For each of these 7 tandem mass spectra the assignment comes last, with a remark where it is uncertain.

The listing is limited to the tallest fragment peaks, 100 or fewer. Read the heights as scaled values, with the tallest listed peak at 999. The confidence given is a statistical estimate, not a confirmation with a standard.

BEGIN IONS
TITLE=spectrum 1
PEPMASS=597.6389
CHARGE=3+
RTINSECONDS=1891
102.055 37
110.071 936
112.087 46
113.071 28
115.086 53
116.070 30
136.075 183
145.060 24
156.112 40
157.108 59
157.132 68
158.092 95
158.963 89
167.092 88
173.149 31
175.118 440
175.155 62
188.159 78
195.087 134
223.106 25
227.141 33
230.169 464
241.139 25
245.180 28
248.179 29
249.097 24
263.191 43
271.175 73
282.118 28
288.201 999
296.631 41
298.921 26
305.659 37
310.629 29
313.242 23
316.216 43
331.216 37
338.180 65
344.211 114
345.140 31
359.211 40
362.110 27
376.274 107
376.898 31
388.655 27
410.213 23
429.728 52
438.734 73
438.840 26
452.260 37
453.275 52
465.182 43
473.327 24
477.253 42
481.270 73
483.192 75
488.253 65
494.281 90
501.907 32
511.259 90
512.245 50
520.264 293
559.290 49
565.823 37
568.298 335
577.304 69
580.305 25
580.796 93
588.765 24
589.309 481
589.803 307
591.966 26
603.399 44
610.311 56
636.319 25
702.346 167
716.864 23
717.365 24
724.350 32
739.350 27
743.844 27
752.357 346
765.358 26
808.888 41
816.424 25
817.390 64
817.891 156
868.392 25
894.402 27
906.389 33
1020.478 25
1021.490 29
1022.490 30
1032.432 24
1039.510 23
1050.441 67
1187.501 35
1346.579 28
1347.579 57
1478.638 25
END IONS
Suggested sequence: (tmt)-NHEEEM(diox)K(tmt)DLR (confidence 90%)
Modifications: a TMT 6/10/11-plex tag on the N-terminus, dioxidation on M6 and a TMT 6/10/11-plex tag on K7; Error: -4.8 ppm; Matched intensity: 45%; Residues whose order the peaks leave open: M6-D8
Peak assignments: 288.201 -> y2, 110.071 -> Imm-H, 230.169 -> whole tag, 175.118 -> y1, 752.357 -> b8 2+, 344.211 -> b1, 158.092 -> y1-NH3, 271.175 -> y2-NH3, 481.270 -> b2, 157.108 -> y1-H2O, 610.311 -> b3, 453.275 -> a2, 112.087 -> Imm-R-NH3, 316.216 -> a1, 305.659 -> b3 2+, 102.055 -> Imm-E, 724.350 -> y9 2+, 739.350 -> b4, 743.844 -> b8-NH3 2+, 765.358 -> EM(diox)K(tmt)D internal, 591.966 -> precursor-NH3 3+, 868.392 -> b5, 636.319 -> M(diox)K(tmt)D internal, 241.139 -> b2 2+

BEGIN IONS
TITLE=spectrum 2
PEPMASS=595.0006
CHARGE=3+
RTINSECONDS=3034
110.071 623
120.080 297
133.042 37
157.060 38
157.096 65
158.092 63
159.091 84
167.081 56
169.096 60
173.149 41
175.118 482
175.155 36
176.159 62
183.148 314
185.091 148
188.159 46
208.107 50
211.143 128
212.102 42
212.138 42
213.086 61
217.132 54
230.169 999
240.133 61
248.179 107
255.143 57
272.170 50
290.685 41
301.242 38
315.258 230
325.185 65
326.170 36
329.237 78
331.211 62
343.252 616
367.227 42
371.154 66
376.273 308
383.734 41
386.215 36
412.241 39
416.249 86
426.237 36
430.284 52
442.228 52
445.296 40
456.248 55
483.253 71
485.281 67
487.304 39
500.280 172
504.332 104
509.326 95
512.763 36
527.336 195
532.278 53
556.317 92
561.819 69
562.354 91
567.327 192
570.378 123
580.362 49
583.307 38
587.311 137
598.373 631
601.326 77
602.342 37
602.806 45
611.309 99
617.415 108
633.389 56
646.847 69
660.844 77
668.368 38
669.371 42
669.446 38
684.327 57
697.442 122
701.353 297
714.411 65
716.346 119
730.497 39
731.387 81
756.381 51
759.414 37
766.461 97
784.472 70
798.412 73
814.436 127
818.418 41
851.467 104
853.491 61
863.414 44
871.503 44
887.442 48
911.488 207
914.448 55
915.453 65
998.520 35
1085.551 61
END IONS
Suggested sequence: (tmt)-IPSAVSSPLNSPLDR as its M+1 isotope (confidence 99%)
Modifications: a TMT 6/10/11-plex tag on the N-terminus; Matched intensity: 48%; Residues whose order the peaks leave open: P2-S3, P12-D14
Peak assignments: 230.169 -> whole tag, 598.373 -> b4, 343.252 -> b1, 175.118 -> y1, 701.353 -> y6, 315.258 -> a1, 911.488 -> y8, 527.336 -> b3, 500.280 -> y4, 587.311 -> y5, 814.436 -> y7, 570.378 -> a4, 697.442 -> b5, 766.461 -> b6-H2O, 509.326 -> b3-H2O, 483.253 -> y4-NH3, 784.472 -> b6, 325.185 -> PLN internal, 158.092 -> y1-NH3, 853.491 -> b7-H2O, 1085.551 -> y10, 684.327 -> y6-NH3, 456.248 -> y8 2+, 442.228 -> PSAVS internal, 580.362 -> b4-H2O, 871.503 -> b7, 669.446 -> a5, 326.170 -> PLD internal, 998.520 -> y9

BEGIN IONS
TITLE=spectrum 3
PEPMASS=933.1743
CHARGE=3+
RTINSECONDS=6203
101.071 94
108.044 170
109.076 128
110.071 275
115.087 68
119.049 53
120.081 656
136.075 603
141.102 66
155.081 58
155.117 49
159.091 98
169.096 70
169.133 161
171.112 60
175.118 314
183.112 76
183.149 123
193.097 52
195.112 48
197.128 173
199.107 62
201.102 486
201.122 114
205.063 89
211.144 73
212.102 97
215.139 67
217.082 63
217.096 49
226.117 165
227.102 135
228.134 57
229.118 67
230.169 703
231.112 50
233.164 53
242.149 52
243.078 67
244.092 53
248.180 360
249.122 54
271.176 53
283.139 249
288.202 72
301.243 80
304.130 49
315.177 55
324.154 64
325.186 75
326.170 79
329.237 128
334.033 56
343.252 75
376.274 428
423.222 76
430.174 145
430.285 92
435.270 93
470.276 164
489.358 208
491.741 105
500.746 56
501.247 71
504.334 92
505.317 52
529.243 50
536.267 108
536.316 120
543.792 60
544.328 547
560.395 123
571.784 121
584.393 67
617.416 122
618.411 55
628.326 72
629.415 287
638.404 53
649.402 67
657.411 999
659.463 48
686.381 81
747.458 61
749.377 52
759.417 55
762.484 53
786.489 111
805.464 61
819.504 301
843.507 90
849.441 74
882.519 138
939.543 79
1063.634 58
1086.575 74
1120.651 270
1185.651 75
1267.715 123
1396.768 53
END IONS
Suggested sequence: (tmt)-VTNIPQGM(ox)VTDQFGMIGLLTFIR as its M+1 isotope (confidence 95%)
Modifications: a TMT 6/10/11-plex tag on the N-terminus and oxidation on M8; Matched intensity: 44%; Residues whose order the peaks leave open: P5-Q6, T10-Q12, M15-I16
Peak assignments: 657.411 -> b4, 230.169 -> whole tag, 120.081 -> Imm-F, 544.328 -> b3, 175.118 -> y1, 819.504 -> y7, 629.415 -> a4, 1120.651 -> y10, 283.139 -> PQG internal, 430.174 -> PQGM(ox) internal, 882.519 -> b6, 329.237 -> b1, 1267.715 -> y11, 536.316 -> y4, 101.071 -> Imm-Q, 435.270 -> y3, 430.285 -> b2, 301.243 -> a1, 939.543 -> b7, 1185.651 -> b9, 325.186 -> NIP internal, 1086.575 -> b8, 288.202 -> y2, 649.402 -> y5, 1063.634 -> y9, 271.176 -> y2-NH3, 762.484 -> y6, 529.243 -> PQGM(ox)V internal, 304.130 -> GM(ox)V internal

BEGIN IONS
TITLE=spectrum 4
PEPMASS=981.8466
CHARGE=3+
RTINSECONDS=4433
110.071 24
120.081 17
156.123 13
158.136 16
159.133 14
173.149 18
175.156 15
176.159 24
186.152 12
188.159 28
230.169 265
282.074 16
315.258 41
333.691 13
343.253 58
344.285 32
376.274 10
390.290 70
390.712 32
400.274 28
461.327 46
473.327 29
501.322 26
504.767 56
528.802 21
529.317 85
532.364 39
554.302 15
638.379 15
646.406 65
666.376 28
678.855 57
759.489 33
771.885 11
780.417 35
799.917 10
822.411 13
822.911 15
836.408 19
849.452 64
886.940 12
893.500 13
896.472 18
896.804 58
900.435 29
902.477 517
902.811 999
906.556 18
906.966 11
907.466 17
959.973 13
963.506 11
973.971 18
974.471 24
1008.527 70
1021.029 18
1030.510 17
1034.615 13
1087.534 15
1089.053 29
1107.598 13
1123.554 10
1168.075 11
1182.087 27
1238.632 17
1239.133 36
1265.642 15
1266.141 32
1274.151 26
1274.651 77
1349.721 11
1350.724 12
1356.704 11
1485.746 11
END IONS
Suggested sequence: (tmt)-INWAMEDK(tmt)QEMVDIIETVYR as its M+2 isotope (confidence 60%); none of these (confidence 40%)
Peak assignments: 230.169 -> whole tag, 1008.527 -> y8, 343.253 -> b1, 504.767 -> y8 2+, 315.258 -> a1, 780.417 -> y6, 390.712 -> y6 2+, 1238.632 -> y10, 554.302 -> y9 2+, 893.500 -> y7, 1107.598 -> y9

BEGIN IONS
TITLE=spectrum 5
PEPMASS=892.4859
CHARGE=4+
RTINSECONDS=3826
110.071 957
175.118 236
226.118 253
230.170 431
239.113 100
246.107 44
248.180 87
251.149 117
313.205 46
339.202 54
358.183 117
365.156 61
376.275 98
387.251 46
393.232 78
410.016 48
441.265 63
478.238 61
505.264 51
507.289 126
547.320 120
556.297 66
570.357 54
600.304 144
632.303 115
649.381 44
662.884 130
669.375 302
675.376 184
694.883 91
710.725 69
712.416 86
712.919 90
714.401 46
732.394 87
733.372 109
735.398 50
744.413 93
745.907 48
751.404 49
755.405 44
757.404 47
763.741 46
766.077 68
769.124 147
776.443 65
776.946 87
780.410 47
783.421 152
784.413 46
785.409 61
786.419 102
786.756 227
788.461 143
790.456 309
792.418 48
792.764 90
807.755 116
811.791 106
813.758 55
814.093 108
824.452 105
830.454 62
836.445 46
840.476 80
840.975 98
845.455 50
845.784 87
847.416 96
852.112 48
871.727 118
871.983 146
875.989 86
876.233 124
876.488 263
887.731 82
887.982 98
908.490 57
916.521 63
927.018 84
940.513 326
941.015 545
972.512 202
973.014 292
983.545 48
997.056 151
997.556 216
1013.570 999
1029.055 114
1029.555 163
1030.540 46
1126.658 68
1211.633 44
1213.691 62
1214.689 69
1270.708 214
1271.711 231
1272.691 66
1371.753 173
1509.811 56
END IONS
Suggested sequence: (tmt)-M(ox)QLDNPSK(tmt)VQQAELHTGSLPQIQSTALR as its M+2 isotope (confidence 98%)
Modifications: a TMT 6/10/11-plex tag on the N-terminus, oxidation on M1 and a TMT 6/10/11-plex tag on K8; Matched intensity: 53%; Residues whose order the peaks leave open: M1-Q2, L3-D4, P6-K8, Q10-E13, S24-L27
Peak assignments: 1013.570 -> y9, 110.071 -> Imm-H, 230.170 -> whole tag, 669.375 -> b4-CH4SO, 973.014 -> b13 2+ isotope, 876.488 -> precursor-CH4SO 4+ 2nd isotope, 175.118 -> y1, 1271.711 -> y12 isotope, 1270.708 -> y12, 972.512 -> b13 2+, 675.376 -> y6, 1371.753 -> y13, 1029.555 -> b14 2+ isotope, 783.421 -> b5-CH4SO, 788.461 -> y7, 507.289 -> y9 2+, 876.233 -> precursor-CH4SO 4+ isotope, 547.320 -> y5, 1029.055 -> b14 2+, 733.372 -> b4, 814.093 -> b18 3+ isotope, 887.982 -> precursor-NH3 4+ isotope, 847.416 -> b5, 744.413 -> b9 2+, 694.883 -> b8 2+, 875.989 -> precursor-CH4SO 4+, 887.731 -> precursor-NH3 4+, 1214.689 -> y11 isotope, 1126.658 -> y10, 441.265 -> b2-CH4SO, 916.521 -> y8, 1213.691 -> y11, 1509.811 -> b23 2+, 813.758 -> b18 3+, 339.202 -> LPQ internal, 505.264 -> b2, 745.907 -> y14-H2O 2+, 1030.540 -> y19-H2O 2+, 1211.633 -> b18-NH3 2+, 246.107 -> TGS internal

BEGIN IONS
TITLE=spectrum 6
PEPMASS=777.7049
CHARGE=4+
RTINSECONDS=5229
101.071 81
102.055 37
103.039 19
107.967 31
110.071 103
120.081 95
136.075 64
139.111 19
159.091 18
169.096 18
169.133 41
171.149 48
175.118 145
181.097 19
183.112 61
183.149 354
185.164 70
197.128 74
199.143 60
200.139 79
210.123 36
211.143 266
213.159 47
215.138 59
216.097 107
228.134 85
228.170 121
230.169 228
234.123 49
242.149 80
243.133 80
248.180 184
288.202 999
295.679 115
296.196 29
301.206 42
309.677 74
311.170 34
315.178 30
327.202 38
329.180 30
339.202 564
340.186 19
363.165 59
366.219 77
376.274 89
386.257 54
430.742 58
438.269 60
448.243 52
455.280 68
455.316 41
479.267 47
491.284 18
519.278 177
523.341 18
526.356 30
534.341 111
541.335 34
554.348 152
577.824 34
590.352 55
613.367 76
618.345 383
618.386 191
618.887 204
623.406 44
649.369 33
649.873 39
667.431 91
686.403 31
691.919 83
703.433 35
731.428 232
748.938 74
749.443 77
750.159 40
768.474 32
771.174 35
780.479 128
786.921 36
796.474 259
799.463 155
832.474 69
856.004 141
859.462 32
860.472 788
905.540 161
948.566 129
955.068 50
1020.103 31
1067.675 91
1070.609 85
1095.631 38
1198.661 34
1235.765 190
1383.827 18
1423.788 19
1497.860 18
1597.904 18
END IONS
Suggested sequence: (tmt)-AM(ox)AVLEPLQVVITNFPAPK(tmt)PLDIR as its M+1 isotope (confidence 99%)
Modifications: a TMT 6/10/11-plex tag on the N-terminus, oxidation on M2 and a TMT 6/10/11-plex tag on K19; Matched intensity: 81%; Residues whose order the peaks leave open: P7-L8, P16-A17, P18-K19, P20-D22
Peak assignments: 288.202 -> y2, 860.472 -> b6, 339.202 -> PLQ internal, 618.345 -> b4, 183.149 -> PL-CO internal, 211.143 -> PL internal, 796.474 -> b6-CH4SO, 731.428 -> b5, 230.169 -> whole tag, 618.887 -> y9 2+ isotope, 618.386 -> y9 2+, 1235.765 -> y9, 519.278 -> b3, 905.540 -> y14 2+, 799.463 -> y12 2+, 554.348 -> b4-CH4SO, 175.118 -> y1, 856.004 -> y13 2+, 780.479 -> PK(tmt)PLD internal, 534.341 -> y7 2+, 216.097 -> TN internal, 120.081 -> Imm-F, 667.431 -> b5-CH4SO, 1067.675 -> y7, 228.134 -> QV internal, 1070.609 -> b8, 691.919 -> y10 2+, 101.071 -> Imm-Q, 242.149 -> LQ internal, 243.133 -> LE internal, 200.139 -> QV-CO internal, 749.443 -> y11 2+ isotope, 613.367 -> y5, 197.128 -> IT-H2O internal, 748.938 -> y11 2+, 185.164 -> VL-CO internal, 832.474 -> a6, 455.280 -> b3-CH4SO, 438.269 -> PLQV internal, 199.143 -> VV internal, 363.165 -> TNF internal, 215.138 -> IT internal, 590.352 -> a4, 448.243 -> b2, 955.068 -> y15 2+, 171.149 -> VV-CO internal, 213.159 -> VL internal, 623.406 -> PAPK(tmt) internal, 301.206 -> b1, 455.316 -> PK(tmt) internal, 327.202 -> QVV internal, 102.055 -> Imm-E, 703.433 -> a5, 311.170 -> ITN-H2O internal, 1198.661 -> b9, 329.180 -> ITN internal, 526.356 -> APK(tmt) internal, 340.186 -> LEP internal, 491.284 -> a3, 169.096 -> PA internal

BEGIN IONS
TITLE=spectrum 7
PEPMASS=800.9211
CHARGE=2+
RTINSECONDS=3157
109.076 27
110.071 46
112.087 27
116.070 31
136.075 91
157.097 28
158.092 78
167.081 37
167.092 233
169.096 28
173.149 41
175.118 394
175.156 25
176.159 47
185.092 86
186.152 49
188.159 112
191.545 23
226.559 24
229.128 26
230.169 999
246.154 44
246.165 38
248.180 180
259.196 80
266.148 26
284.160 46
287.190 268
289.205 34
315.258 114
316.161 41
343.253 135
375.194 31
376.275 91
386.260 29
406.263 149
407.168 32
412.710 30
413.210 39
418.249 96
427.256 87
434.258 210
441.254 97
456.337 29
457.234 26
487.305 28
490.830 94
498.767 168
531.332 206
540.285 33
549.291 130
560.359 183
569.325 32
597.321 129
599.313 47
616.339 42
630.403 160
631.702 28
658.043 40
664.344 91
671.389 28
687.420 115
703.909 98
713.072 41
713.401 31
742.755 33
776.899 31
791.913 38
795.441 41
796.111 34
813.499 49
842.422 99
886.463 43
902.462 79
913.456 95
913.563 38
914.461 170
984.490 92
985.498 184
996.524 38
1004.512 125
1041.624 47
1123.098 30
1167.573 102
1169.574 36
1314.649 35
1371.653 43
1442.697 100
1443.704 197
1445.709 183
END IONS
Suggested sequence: (tmt)-GFYTSGAAPSVSAR as its M+1 isotope (confidence 99%)
Modifications: a TMT 6/10/11-plex tag on the N-terminus; Matched intensity: 43%; Residues whose order the peaks leave open: S5-G6, P9-S12
Peak assignments: 230.169 -> whole tag, 175.118 -> y1, 287.190 -> b1, 434.258 -> b2, 985.498 -> y11-H2O, 914.461 -> b7 isotope, 406.263 -> a2, 597.321 -> b3, 842.422 -> b6, 913.456 -> b7, 984.490 -> b8, 136.075 -> Imm-Y, 259.196 -> a1, 902.462 -> y10, 158.092 -> y1-NH3, 599.313 -> y6-NH3, 284.160 -> PSV internal, 246.154 -> y2, 616.339 -> y6, 316.161 -> y3-NH3, 569.325 -> a3, 112.087 -> Imm-R-NH3, 266.148 -> PSV-H2O internal, 229.128 -> y2-NH3

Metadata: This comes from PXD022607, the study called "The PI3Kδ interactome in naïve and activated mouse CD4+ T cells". The sample analysed here came from Mus musculus. Sample details: material: CD4+ T cell blasts; extract: streptavidin affinity purification; mixed: p110δ-AviTag vs control pull-down, unstimulated vs TCR-stimulated. The protease used was trypsin. The spectra come from Q Exactive Plus, and fragmentation was by HCD.